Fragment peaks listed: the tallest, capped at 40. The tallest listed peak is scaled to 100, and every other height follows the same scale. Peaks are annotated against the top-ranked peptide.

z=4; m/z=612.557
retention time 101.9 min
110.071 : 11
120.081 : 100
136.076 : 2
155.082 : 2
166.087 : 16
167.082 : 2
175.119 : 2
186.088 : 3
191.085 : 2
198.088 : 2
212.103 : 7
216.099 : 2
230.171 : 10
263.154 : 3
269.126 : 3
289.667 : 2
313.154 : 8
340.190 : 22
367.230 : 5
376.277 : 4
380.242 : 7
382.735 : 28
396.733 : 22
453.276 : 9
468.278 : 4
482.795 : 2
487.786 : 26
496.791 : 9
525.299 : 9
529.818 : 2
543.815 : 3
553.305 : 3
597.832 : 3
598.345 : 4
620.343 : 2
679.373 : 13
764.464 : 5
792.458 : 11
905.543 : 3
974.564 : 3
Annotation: y_1 166.087 | y_2 313.154 | b_1 367.230 | b_2 468.278 | b_3 525.299 | b_3^2 263.154 | b_5 679.373 | b_5^2 340.190 | b_6 792.458 | b_6^2 396.733 | b_7 905.543 | b_7^2 453.276 | b_8^2 496.791 | b_10^2 597.832 | b_8-H2O 974.564 | b_8-H2O^2 487.786 | b_9-H2O^2 553.305 | a_6 764.464 | internal GP 155.082 | internal AN 186.088 | internal NT-H2O 198.088 | internal PN 212.103 | internal NT 216.099 | internal GPN 269.126 | immonium H 110.071 | immonium F 120.081 | intact tag 230.171
Peptide candidates: {"[TMT6plex]-HTGPGILSMANAGPNTNGSQFF": "90%"}
Modifications: a TMT 6/10/11-plex tag on the N-terminus; Chemical formula: C104[13C]4H164N29[15N]O33S; Calculated monoisotopic mass: 2446.1902 Da; Matched intensity: 83%; Bonds covered: 10 of 21; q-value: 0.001; Protein match: Peptidyl-prolyl cis-trans isomerase A (PPIA, P62937); Protein positions: 92-113; Precursor neutral mass: 2446.199 Da; Specificity: one end was not made by the enzyme

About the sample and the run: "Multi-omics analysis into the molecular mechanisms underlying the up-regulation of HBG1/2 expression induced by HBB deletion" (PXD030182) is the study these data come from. Material from Homo sapiens was analysed. Sample details: strain: HUDEP2; material: cells; mixed conditions: wild type and HBB knockout. The enzyme used for digestion was trypsin. Spectra from LTQ Orbitrap, fragmentation method HCD.